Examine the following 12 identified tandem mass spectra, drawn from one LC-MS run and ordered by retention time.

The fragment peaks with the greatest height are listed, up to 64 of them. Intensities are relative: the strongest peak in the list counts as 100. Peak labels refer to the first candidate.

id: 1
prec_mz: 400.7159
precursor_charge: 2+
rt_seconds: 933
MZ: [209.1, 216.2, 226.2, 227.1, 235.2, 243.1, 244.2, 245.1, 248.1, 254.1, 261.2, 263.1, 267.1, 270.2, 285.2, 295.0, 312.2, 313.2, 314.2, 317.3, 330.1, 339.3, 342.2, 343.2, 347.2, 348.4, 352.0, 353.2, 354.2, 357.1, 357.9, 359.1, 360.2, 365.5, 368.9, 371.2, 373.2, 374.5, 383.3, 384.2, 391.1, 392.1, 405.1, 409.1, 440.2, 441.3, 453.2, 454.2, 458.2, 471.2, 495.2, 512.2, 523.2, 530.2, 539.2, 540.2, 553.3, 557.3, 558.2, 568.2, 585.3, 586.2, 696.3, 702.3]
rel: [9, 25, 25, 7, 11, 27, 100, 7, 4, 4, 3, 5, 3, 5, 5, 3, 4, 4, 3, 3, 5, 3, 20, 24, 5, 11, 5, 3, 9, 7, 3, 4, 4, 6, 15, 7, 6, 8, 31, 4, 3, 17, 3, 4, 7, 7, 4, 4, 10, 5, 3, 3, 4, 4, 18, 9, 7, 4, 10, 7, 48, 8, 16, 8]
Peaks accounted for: 244.2: y2+ +PK | 343.2: y3+ +V | 585.3: y5+ +NQ | 216.2: b2+ +SQ | 330.1: b3+ +N | 458.2: b4+ +Q | 557.3: b5+ +V | 226.2: y2-H2O+ | 312.2: b3-H2O+ | 440.2: b4-H2O+ | 539.2: b5-H2O+ | 586.2: y5+ isotope
Possible peptides:
1. SQNQVPK | firm, 99%
Backbone bonds with an ion: 4 of 6 | Protein: Ribonucleoside-diphosphate reductase subunit alpha (nrdE, P50620) | Measured neutral mass: 799.417 Da

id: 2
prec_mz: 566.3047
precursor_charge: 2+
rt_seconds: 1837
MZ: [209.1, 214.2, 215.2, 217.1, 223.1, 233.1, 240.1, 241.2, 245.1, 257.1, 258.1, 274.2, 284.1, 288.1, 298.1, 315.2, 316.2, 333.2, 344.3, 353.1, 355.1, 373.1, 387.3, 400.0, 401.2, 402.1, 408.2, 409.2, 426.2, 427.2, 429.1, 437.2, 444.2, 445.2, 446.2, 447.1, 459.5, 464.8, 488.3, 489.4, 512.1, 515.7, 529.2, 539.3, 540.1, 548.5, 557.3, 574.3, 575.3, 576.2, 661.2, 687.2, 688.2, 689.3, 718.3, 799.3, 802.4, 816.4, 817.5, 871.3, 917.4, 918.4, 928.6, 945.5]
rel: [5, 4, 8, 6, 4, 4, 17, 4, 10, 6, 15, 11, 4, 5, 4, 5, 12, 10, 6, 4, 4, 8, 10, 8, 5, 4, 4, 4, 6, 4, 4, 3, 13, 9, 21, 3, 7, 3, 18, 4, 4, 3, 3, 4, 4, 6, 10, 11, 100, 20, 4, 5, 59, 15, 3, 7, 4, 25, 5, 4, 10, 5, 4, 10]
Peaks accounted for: 274.2: y2+ +VR | 387.3: y3+ +I | 488.3: y4+ +T | 575.3: y5+ +S | 688.2: y6+ +I | 816.4: y7+ +Q | 945.5: y8+ +E | 316.2: b3+ +ADE | 444.2: b4+ +Q | 257.1: y2-NH3+ | 928.6: y8-NH3+ | 298.1: b3-H2O+ | 426.2: b4-H2O+ | 539.3: b5-H2O+ | 288.1: a3+ | 529.2: a5+ | 489.4: y4+ isotope | 576.2: y5+ isotope | 689.3: y6+ isotope | 817.5: y7+ isotope
Possible peptides:
1. ADEQISTIVR | firm, 99%
Backbone bonds with an ion: 7 of 9 | Protein: Anthranilate synthase component 1 (trpE, P03963) | Measured neutral mass: 1130.595 Da

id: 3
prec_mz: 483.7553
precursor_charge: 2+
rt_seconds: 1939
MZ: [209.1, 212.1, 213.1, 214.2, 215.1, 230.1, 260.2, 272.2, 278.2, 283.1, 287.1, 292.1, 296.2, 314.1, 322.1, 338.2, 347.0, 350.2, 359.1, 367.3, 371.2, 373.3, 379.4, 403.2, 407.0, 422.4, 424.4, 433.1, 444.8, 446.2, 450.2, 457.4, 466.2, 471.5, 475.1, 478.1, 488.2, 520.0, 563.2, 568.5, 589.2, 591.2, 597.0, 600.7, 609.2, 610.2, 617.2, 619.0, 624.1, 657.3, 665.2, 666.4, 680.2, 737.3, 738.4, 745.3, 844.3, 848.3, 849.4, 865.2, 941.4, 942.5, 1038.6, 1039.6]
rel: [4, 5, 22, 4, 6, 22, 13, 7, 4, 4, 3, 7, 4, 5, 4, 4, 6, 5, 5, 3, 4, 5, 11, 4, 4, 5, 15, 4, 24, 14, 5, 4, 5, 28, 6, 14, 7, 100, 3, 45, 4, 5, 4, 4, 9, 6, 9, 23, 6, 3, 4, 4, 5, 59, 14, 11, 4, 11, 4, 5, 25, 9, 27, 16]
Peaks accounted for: 260.2: y2+ +LK | 446.2: y3+ +W | 609.2: y4+ +Y | 680.2: y5+ +A | 737.3: y6+ +G | 230.1: b2+ +TQ | 287.1: b3+ +G | 848.3: y7-NH3+ | 212.1: b2-H2O+ | 213.1: b2-NH3+ | 738.4: y6+ isotope | 849.4: y7-NH3+ isotope
Possible peptides:
1. TQGAYWLK | firm, 99%
Backbone bonds with an ion: 5 of 7 | Protein: Plipastatin synthase subunit C (ppsC, P39847) | Measured neutral mass: 965.496 Da

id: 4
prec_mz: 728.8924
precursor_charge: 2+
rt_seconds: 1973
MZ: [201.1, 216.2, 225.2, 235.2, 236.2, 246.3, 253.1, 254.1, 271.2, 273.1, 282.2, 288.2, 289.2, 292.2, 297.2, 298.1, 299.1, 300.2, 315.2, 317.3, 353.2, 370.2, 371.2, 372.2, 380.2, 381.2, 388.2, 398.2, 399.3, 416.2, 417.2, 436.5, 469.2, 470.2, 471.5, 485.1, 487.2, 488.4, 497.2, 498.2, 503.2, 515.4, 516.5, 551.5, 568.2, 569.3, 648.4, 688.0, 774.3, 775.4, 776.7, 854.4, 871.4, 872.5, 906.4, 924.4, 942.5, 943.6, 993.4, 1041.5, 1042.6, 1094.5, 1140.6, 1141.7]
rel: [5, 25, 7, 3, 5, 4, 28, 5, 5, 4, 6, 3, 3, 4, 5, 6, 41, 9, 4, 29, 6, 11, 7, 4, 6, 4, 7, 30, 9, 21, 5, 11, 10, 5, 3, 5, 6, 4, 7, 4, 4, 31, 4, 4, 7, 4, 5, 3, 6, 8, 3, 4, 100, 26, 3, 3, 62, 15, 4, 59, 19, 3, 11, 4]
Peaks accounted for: 288.2: y2+ +LR | 774.3: y8+ | 871.4: y9+ +P | 436.5: y9++ | 942.5: y10+ +A | 1041.5: y11+ +V | 1140.6: y12+ +V | 216.2: b2+ +TN | 317.3: b3+ +T | 416.2: b4+ +V | 271.2: y2-NH3+ | 370.2: y3-NH3+ | 854.4: y9-NH3+ | 299.1: b3-H2O+ | 398.2: b4-H2O+ | 568.2: b6-H2O+ | 289.2: a3+ | 388.2: a4+ | 487.2: a5+ | 515.4: y5+ or b5+ | 417.2: b4+ isotope | 872.5: y9+ isotope | 943.6: y10+ isotope | 1042.6: y11+ isotope | 1141.7: y12+ isotope
Possible peptides:
1. TNTVVAPGSDAGVLR | firm, 99%
Backbone bonds with an ion: 7 of 14 | Protein: Phosphoribosylformylglycinamidine synthase subunit PurL (purL, P12042) | Measured neutral mass: 1455.770 Da

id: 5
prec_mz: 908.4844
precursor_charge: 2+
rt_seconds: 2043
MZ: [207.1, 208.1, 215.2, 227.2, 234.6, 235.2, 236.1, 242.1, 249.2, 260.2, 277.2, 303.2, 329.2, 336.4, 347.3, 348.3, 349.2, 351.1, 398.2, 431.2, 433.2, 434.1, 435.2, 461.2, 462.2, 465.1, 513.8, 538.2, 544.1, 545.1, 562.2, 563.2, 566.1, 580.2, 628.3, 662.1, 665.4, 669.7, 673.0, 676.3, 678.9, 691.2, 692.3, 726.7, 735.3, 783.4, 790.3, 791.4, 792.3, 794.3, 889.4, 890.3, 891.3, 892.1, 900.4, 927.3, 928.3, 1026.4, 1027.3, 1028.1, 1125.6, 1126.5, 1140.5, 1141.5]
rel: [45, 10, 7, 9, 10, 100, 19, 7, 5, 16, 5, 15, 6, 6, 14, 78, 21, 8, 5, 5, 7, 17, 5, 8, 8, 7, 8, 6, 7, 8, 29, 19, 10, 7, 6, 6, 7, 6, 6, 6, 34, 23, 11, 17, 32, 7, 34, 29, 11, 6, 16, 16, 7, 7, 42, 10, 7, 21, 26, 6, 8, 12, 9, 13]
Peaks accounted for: 260.2: y2+ +LK | 347.3: y3+ +S | 434.1: y4+ +S | 691.2: y7+ +EGA | 889.4: y9+ +VV | 1140.5: y11+ +NH | 235.2: b2+ +AY | 348.3: b3+ +I | 461.2: b4+ +I | 676.3: b6+ +TN | 927.3: b8+ +NH | 1125.6: b10+ +VV | 242.1: y2-H2O+ | 329.2: y3-H2O+ | 207.1: a2+ | 433.2: a4+ | 513.8: y10++ or b9++ | 545.1: y6-NH3+ or b5-NH3+ | 562.2: y6+ or b5+ | 735.3: b14++ or y14++ | 790.3: y8+ or b7+ | 1026.4: b9+ or y10+ | 900.4: p-NH3++ | 435.2: y4+ isotope | 692.3: y7+ isotope | 928.3: b8+ isotope
Possible peptides:
1. AYIITNNHVVEGASSLK | firm, 99%
Backbone bonds with an ion: 9 of 16 | Protein: Serine protease Do-like HtrA (htrA, O34358) | Measured neutral mass: 1814.954 Da

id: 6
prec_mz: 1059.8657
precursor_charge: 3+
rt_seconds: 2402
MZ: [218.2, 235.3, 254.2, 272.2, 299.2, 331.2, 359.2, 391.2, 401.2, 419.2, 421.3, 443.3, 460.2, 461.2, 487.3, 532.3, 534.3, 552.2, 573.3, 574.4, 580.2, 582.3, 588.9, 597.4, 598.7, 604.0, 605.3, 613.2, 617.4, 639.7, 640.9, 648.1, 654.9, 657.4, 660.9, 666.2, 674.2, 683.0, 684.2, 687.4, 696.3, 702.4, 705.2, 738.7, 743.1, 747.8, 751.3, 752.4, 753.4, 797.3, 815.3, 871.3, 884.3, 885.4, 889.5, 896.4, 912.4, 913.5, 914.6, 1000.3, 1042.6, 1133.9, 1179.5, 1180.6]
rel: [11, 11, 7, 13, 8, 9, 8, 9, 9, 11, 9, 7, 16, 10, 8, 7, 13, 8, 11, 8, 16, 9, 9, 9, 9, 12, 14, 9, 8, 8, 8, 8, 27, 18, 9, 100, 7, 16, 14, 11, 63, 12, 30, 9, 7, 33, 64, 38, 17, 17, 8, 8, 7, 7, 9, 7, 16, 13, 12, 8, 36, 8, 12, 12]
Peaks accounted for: 218.2: y2+ +AK | 331.2: y3+ +L | 460.2: y4+ +E | 597.4: y5+ +H | 299.2: y5++ | 751.3: y7+ +PG | 588.9: y11++ | 617.4: y12++ +G | 747.8: y14++ +YP | 885.4: y16++ +LY | 272.2: b3+ +IAS | 419.2: b4+ +F | 532.3: b5+ +L | 912.4: b8+ +ENH | 1179.5: b11+ +PAV | 705.2: b13++ +QT | 443.3: y4-NH3+ | 580.2: y5-NH3+ | 254.2: b3-H2O+ | 401.2: b4-H2O+ | 391.2: a4+ | 884.3: a8+ | 752.4: y7+ isotope
Possible peptides:
1. IASFLENHPAVQTLYYPGSSNHPGHELAK | firm, 99%
Backbone bonds with an ion: 14 of 28 | Protein: Cystathionine gamma-lyase (mccB, O05394) | Measured neutral mass: 3176.575 Da

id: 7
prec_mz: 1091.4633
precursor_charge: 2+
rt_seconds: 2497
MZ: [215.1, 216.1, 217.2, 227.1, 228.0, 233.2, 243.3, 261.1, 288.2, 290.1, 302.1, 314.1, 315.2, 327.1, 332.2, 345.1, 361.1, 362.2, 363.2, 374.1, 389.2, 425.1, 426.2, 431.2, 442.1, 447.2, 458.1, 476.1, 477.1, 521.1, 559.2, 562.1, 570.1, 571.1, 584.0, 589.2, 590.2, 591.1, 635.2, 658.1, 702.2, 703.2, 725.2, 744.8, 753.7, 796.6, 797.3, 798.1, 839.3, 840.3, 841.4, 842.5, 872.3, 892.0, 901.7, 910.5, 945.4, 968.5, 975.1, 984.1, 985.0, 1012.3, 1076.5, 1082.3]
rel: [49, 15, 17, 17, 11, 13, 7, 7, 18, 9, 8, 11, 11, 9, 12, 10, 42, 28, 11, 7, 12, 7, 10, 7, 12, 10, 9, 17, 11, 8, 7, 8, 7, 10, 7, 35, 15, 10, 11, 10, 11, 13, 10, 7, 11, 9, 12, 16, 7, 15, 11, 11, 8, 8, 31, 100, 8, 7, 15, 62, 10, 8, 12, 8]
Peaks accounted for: 261.1: y2+ +NK | 332.2: y3+ +A | 447.2: y4+ +D | 562.1: y5+ +D | 872.3: y7+ +FY | 1076.5: y9+ +GM[Oxidation] | 288.2: b3+ +GVM | 389.2: b4+ +T | 243.3: y2-H2O+ | 314.1: y3-H2O+ | 315.2: y3-NH3+ | 744.8: y13-H2O++
Possible peptides:
1. GVMTSEAPGFEGM[Oxidation]FYDDANK | good, 90%
Backbone bonds with an ion: 8 of 19 | Protein: Isoleucine--tRNA ligase (ileS, Q45477) | Measured neutral mass: 2180.912 Da

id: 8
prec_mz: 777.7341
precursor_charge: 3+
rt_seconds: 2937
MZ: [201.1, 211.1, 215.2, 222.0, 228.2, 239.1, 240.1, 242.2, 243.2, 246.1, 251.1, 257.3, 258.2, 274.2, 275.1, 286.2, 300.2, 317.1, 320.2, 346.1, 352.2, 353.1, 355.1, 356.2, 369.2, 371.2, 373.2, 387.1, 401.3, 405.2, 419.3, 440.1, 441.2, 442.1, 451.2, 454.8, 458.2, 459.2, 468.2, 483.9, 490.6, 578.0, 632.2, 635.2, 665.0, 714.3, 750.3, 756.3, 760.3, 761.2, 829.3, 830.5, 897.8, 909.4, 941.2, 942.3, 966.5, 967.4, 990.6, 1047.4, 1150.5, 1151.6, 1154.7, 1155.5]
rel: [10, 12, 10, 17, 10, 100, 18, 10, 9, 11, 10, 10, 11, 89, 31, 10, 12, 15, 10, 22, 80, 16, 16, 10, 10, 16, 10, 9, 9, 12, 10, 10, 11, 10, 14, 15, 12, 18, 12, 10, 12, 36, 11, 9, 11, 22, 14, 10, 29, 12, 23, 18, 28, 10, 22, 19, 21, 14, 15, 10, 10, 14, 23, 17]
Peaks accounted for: 274.2: y2+ +VR | 829.3: y7+ | 966.5: y8+ +H | 483.9: y8++ | 1150.5: y10+ +AI | 941.2: y18++ | 990.6: y19++ +V | 239.1: b2+ +TH | 352.2: b3+ +L | 451.2: b4+ +V | 419.3: b8++ | 454.8: b9++ +A | 371.2: y3-H2O+ | 211.1: a2+ | 635.2: y5+ or b6+ | 353.1: b3+ isotope | 967.4: y8+ isotope
Possible peptides:
1. THLVSPAMAAMAAIHGHFVDVR | firm, 99%
Backbone bonds with an ion: 9 of 21 | Protein: 3-isopropylmalate dehydratase large subunit (leuC, P80858) | Measured neutral mass: 2330.180 Da

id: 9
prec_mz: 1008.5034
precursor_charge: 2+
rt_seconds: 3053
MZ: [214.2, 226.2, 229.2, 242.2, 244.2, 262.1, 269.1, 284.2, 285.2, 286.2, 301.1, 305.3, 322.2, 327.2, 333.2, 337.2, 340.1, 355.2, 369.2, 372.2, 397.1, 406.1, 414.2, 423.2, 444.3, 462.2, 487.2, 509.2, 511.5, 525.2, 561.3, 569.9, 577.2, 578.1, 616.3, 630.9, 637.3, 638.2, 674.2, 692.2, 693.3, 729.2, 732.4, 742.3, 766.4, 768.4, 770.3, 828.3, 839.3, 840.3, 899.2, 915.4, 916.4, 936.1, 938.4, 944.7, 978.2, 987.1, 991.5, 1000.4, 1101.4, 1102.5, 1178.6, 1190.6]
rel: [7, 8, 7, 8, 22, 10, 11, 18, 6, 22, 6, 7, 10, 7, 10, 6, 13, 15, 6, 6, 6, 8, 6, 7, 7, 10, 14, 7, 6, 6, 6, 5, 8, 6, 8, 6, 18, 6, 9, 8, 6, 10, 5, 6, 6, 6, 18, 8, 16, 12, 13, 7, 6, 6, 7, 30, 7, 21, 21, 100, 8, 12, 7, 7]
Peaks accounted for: 262.1: y2+ +DK | 333.2: y3+ +A | 462.2: y4+ +E | 577.2: y5+ +D | 692.2: y6+ +D | 839.3: y7+ +F | 938.4: y8+ +V | 1101.4: y9+ +Y | 944.7: y16++ | 242.2: b2+ +KI | 355.2: b3+ +I | 915.4: b8+ | 444.3: y4-H2O+ | 674.2: y6-H2O+ | 337.2: b3-H2O+ | 509.2: b5-NH3+ | 637.3: b6-H2O+ | 214.2: a2+ | 327.2: a3+ | 1000.4: p-NH3++
Possible peptides:
1. KIIGNEFIYVFDDEADK | firm, 99%
Backbone bonds with an ion: 11 of 16 | Protein: GMP synthase [glutamine-hydrolyzing] (guaA, P29727) | Measured neutral mass: 2014.992 Da

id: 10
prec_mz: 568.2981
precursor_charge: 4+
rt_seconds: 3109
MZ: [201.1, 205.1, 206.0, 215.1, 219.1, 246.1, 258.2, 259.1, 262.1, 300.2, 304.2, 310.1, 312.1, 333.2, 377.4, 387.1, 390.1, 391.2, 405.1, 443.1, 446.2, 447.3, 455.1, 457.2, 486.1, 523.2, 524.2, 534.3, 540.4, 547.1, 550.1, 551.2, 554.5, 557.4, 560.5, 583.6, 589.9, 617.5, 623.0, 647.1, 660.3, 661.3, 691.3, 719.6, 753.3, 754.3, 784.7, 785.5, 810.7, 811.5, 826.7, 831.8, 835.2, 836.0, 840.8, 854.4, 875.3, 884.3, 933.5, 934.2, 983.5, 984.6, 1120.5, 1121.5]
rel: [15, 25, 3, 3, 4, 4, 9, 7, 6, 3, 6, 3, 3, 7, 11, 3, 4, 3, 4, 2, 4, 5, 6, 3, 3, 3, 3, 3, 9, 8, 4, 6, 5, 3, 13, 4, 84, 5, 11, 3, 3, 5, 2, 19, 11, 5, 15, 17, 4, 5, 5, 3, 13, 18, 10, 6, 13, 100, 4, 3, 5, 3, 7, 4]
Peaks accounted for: 262.1: y2+ +DK | 333.2: y3+ +A | 446.2: y4+ +L | 547.1: y5+ +T | 660.3: y6+ +L | 854.4: y8+ +GH | 983.5: y9+ +E | 1120.5: y10+ +H | 560.5: y10++ | 617.5: y11++ +L | 719.6: y13++ +GF | 784.7: y14++ +M | 835.2: y15++ +T | 884.3: y16++ +P | 589.9: y16+++ | 933.5: y17++ +V | 623.0: y17+++ | 201.1: b2+ +SI | 258.2: b3+ +G | 405.1: b4+ +F | 875.3: y16-H2O++ or y16-NH3++ | 984.6: y9+ isotope | 1121.5: y10+ isotope
Possible peptides:
1. SIGFVPTMGFLHEGHLTLADK | firm, 99%
Backbone bonds with an ion: 16 of 20 | Protein: Pantothenate synthetase (panC, P52998) | Measured neutral mass: 2269.163 Da

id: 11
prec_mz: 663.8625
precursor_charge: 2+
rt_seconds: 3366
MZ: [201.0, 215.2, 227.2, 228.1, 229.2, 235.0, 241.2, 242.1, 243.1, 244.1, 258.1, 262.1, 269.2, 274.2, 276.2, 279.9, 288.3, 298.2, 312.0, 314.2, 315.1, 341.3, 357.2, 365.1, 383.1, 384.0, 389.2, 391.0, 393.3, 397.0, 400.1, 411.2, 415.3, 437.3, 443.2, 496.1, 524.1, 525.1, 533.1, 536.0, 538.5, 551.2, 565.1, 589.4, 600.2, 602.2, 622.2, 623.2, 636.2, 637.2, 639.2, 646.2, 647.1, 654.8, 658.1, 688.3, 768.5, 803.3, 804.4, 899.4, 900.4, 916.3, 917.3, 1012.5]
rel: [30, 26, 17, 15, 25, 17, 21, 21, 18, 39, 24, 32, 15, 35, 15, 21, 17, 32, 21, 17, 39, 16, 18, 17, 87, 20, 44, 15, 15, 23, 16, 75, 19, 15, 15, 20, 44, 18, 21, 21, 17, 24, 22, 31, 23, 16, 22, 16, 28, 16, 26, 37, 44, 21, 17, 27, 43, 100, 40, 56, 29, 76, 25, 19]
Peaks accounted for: 276.2: y2+ +EK | 389.2: y3+ +L | 589.4: y5+ +TV | 688.3: y6+ +V | 803.3: y7+ +D | 916.3: y8+ +I | 241.2: b2+ +[Gln->pyro-Glu]-QE | 298.2: b3+ +G | 411.2: b4+ +L | 524.1: b5+ +I | 639.2: b6+ +D | 258.1: y2-H2O+ | 279.9: b3-H2O+ | 622.2: b6-NH3+ | 383.1: a4+ | 496.1: a5+ | 654.8: p-H2O++ | 525.1: b5+ isotope | 804.4: y7+ isotope | 917.3: y8+ isotope
Possible peptides:
1. [Gln->pyro-Glu]-QEGLIDVTVLEK | firm, 99%
Backbone bonds with an ion: 8 of 11 | Protein: Heme-degrading monooxygenase HmoA (hmoA, O31534) | Measured neutral mass: 1325.710 Da

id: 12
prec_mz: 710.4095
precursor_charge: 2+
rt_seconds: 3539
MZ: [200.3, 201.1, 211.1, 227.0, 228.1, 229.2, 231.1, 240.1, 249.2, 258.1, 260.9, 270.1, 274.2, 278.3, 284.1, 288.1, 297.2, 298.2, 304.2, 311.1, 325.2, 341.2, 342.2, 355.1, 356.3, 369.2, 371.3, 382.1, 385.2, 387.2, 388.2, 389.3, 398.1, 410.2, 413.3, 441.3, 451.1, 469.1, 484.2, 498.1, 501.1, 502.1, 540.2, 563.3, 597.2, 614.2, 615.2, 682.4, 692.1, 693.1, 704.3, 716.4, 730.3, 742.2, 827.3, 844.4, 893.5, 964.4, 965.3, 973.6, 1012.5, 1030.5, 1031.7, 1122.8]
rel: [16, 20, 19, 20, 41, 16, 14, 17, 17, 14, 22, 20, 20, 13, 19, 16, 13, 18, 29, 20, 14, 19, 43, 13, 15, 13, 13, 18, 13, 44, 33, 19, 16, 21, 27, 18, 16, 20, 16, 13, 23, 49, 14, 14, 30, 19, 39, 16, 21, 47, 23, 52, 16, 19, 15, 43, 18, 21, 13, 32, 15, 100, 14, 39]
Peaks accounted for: 502.1: y4+ | 615.2: y5+ +L | 730.3: y6+ +D | 893.5: y7+ +Y | 964.4: y8+ +A | 1122.8: y10+ +SA | 298.2: b3+ +AIL | 385.2: b4+ +S | 484.2: y4-H2O+ | 597.2: y5-H2O+ | 270.1: a3+ | 965.3: y8+ isotope
Possible peptides:
1. AILSAAYDLLLEK | firm, 99%
Backbone bonds with an ion: 7 of 12 | Protein: Uncharacterized HTH-type transcriptional regulator YdeS (ydeS, P96676) | Measured neutral mass: 1418.804 Da

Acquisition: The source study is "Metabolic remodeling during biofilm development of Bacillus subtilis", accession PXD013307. Biological source: Bacillus subtilis subsp. subtilis NCIB 3610 = ATCC 6051 = DSM 10. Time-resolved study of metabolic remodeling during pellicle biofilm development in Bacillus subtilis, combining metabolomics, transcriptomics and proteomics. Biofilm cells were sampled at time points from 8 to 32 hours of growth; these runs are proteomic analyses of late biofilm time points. Sample conditions: strain: NCIB 3610; material: pellicle biofilm cells; time: 28 h. The sample was digested using trypsin. MS2 fragmentation method: HCD. MS2 resolution: low (0.5 m/z tolerance).